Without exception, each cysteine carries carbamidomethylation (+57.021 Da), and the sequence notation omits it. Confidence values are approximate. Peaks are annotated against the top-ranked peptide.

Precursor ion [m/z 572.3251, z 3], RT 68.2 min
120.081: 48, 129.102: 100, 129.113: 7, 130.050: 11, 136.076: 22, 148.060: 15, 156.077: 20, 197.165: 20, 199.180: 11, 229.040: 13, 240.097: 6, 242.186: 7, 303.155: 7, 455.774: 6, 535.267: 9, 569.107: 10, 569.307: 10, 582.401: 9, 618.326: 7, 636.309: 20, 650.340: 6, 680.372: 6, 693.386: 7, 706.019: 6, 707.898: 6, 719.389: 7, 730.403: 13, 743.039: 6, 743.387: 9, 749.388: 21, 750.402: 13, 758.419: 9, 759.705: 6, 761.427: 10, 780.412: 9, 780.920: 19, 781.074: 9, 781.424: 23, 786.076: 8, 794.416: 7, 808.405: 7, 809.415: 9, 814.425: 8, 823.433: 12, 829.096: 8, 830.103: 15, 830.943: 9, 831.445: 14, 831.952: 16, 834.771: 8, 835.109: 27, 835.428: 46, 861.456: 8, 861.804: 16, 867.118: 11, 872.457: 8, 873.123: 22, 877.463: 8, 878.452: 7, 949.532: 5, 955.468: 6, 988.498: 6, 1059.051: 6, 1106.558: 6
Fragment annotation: {"535.267": "y4+", "636.309": "y5+ +T", "749.388": "y6+ +L", "877.463": "y7+ +Q", "242.186": "b2+ +KL", "582.401": "b5+ +LNI", "988.498": "y8-NH3+", "949.532": "b8-NH3+", "129.113": "imm R"}
Possible identities:
#1 KLLNIQQQLTCSLR | highly likely, 90%
Theoretical neutral mass: 1713.9560 Da
Precursor mass error: -1.5 ppm
Explained intensity: 11%
Bonds covered: 6 of 13
From protein: Cytospin-B (SPECC1, Q5M775)
Residues: 483-496
Protein's organism: Homo sapiens
Precursor neutral mass: 1713.953 Da

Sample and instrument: The biological material was derived from Homo sapiens. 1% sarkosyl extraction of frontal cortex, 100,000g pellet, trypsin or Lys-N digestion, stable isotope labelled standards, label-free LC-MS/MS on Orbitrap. Recorded for this sample: material: frontal cortex; clinical group: Alzheimer's disease. The digest was prepared with Lys-N. Note that the data were acquired on Orbitrap Eclipse with HCD fragmentation.